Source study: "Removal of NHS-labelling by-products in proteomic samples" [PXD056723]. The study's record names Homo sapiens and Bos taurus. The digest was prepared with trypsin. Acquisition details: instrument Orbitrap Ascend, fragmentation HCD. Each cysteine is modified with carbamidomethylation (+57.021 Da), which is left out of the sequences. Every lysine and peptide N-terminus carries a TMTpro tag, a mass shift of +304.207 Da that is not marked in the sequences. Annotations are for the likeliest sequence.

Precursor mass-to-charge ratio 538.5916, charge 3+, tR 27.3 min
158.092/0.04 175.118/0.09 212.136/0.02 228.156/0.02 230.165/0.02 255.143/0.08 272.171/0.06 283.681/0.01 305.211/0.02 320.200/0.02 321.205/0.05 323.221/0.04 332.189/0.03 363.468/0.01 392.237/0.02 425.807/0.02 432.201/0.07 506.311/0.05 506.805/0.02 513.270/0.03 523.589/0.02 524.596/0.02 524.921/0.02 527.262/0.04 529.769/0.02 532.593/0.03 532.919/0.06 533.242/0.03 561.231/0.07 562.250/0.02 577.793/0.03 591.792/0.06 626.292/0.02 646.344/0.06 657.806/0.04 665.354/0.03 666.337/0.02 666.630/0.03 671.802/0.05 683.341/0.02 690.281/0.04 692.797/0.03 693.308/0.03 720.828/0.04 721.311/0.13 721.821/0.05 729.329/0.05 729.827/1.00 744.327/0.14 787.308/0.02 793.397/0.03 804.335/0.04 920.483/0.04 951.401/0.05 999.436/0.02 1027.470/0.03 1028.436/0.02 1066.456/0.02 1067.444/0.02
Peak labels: 175.118 y(1), 272.171 y(2), 432.201 y(3), 690.281 y(5), 804.335 y(6), 951.401 y(7), 332.189 b(3)++, 527.262 b(6)++, 591.792 b(7)++, 671.802 b(8)++, 158.092 y(1)-NH3, 255.143 y(2)-NH3, 787.308 y(6)-NH3, 646.344 b(3)-NH3, 532.593 precursor-H2O+++, 532.919 precursor-NH3+++, 533.242 internal-RDFN, 305.211 whole tag
Peptide candidates:
* SRDFNEECPR, probability 99%
Mods: only the fixed ones
Mass error: -3.6 ppm
Intensity explained: 27%
Cleavages seen: 7 of 9
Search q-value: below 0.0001
Neutral mass: 1612.753 Da
Residues the ladder does not order: S1-D3